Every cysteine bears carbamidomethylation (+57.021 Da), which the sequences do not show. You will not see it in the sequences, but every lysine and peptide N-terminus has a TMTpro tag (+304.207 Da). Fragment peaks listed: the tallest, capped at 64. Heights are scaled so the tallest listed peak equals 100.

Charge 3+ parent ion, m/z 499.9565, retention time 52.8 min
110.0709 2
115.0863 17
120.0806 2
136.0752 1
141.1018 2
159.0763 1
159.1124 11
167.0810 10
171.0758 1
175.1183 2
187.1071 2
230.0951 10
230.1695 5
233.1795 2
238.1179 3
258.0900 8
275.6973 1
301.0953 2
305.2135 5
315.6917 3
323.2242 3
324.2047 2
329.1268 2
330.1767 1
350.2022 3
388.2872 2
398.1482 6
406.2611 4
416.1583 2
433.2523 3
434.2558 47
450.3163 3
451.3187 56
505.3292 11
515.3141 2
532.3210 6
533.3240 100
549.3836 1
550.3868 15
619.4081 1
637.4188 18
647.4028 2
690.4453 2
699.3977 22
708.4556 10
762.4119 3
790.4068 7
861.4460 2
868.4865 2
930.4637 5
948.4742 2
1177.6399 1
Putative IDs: {"EVPCASVK": "99%"}
Mods: only the fixed ones; Formula: C53[13C]14H114N12[15N]4O19S; Explained intensity: 76%; Backbone bonds with an ion: 7 of 7; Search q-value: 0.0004; Source protein: Complement component C7 (C7, P10643); Location: 430-437; Species: Homo sapiens; Neutral mass: 1496.848 Da; Order taken from the database: none
Fragment assignments: internal AS 159.0763, internal SV-CO 159.1124, internal SV 187.1071, internal PC-CO 230.0951, internal PC 258.0900, y2++ 275.6973, tag ion 305.2135, internal PCA 329.1268, a1 406.2611, internal PCAS 416.1583, b1 434.2558, y1 451.3187, a2 505.3292, b2-H2O 515.3141, b2 533.3240, y2 550.3868, y3-H2O 619.4081, y3 637.4188, y4-H2O 690.4453, y4 708.4556, a4 762.4119, b4 790.4068, b5 861.4460, y5 868.4865, b6-H2O 930.4637, b6 948.4742

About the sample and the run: Sample from Homo sapiens. The digestion used trypsin. Instrument = Orbitrap Exploris 480; fragmentation = HCD.